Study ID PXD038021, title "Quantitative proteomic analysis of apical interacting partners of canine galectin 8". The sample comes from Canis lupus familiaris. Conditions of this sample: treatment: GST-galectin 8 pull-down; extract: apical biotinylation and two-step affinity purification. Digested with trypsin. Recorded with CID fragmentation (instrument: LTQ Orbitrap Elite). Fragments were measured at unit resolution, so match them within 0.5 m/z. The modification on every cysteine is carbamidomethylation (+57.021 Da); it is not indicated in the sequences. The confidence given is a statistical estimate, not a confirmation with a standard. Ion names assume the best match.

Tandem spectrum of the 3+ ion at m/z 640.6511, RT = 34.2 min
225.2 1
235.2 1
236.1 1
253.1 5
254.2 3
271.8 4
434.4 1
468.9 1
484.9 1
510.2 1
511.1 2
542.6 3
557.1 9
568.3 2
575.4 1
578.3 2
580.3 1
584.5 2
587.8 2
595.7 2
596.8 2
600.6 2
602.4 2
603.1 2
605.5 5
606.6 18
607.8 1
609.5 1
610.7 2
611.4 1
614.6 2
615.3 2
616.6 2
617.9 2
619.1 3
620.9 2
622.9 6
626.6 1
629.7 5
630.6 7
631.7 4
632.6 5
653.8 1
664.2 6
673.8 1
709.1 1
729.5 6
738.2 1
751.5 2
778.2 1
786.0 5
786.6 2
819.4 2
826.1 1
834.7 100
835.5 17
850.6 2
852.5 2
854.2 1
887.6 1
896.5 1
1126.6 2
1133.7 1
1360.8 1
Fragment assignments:
mz,ion
542.6,y4
271.8,y4^2+
606.6,y11^2+
664.2,y12^2+ +D
729.5,y13^2+ +M
786.0,y14^2+ +L
834.7,y15^2+ +P
557.1,y15^3+
253.1,b2 +DH
632.6,b12^2+
Proposed peptide: DHPLMDGSVTPIDNRPR
Estimated confidence: firm
Not ruled out: none close
Elemental formula: C80H130N26O27S; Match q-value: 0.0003; Measured neutral mass: 1918.931 Da